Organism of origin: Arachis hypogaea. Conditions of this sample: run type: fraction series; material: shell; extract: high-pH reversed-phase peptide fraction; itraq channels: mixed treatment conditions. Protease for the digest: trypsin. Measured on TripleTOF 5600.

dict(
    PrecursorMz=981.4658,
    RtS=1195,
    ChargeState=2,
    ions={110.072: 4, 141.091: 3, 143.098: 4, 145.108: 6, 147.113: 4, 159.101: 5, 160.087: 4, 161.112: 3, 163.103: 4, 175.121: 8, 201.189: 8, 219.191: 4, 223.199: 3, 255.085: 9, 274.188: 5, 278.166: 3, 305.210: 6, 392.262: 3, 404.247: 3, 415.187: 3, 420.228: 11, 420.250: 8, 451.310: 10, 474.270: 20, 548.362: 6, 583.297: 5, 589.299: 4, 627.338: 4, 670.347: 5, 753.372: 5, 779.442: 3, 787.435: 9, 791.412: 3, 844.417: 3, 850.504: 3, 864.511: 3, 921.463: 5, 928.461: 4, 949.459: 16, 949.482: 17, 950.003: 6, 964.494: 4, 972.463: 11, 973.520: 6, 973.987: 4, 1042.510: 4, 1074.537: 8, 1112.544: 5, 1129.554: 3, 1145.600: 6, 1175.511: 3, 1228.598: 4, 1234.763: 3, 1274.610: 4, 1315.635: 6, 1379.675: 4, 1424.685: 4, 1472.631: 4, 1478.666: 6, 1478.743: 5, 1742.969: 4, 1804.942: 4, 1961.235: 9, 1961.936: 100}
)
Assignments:
175.12	y1
274.19	y2
474.27	y4
589.30	y5
787.44	y7
973.52	y9
1074.54	y10
1145.60	y11
1379.68	y13
420.25	b1
583.30	b2
670.35	b3
1175.51	b8
1274.61	b9
753.37	b4-CH4SO
1424.69	b11-CH4SO
949.48	precursor-CH4SO 2+
972.46	precursor-H2O 2+
415.19	int. VDAE
Sequence: (+304.21)-DYSM(+15.99)ATADVVDAEVR (prob. 99%)
Elemental formula: C75[13C]7H132N21[15N]O31S; Calculated monoisotopic mass: 1960.9355 Da; Precursor mass error: -9.4 ppm; Bonds covered: 12 of 14; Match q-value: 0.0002; Precursor neutral mass: 1960.917 Da; Order taken from the database: A7-D8, A12-E13